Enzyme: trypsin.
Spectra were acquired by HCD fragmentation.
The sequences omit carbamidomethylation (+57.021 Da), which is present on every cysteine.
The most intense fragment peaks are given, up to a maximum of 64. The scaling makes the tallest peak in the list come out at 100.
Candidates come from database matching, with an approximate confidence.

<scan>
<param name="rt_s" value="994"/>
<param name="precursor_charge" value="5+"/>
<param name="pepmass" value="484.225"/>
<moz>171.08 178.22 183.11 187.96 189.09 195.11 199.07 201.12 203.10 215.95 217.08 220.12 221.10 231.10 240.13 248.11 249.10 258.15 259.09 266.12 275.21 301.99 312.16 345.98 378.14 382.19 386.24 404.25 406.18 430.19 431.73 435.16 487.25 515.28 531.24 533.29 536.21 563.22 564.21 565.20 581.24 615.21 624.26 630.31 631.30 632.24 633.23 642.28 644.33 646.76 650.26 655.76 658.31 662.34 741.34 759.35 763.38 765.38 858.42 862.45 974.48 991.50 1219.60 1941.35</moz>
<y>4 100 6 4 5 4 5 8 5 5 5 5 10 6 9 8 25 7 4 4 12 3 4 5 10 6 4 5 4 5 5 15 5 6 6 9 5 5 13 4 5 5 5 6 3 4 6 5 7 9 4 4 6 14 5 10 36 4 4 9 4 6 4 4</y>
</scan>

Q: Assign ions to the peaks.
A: 183.11 = internal VT-18; 189.09 = internal ES-28; 199.07 = internal ES-18; 201.12 = internal VT; 203.10 = internal ET-28; 217.08 = internal ES; 231.10 = internal ET; 248.11 = b2-18; 249.10 = b2-17; 258.15 = y4-18^2+; 259.09 = internal EE; 266.12 = b2; 275.21 = y2; 378.14 = b3-17; 382.19 = y6^2+; 386.24 = y3-18; 404.25 = y3; 430.19 = internal GDKE; 431.73 = y7^2+; 435.16 = b4-17; 487.25 = y8-18^2+; 515.28 = y4-18; 533.29 = y4; 563.22 = b5-18; 564.21 = b5-17; 644.33 = y5-18; 650.26 = b6-18; 655.76 = b12-17^2+; 662.34 = y5; 763.38 = y6; 862.45 = y7; 991.50 = y8; 1219.60 = y10

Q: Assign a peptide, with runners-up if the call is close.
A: QHEGESETGDKEVEVTEEEKK (confidence 99%)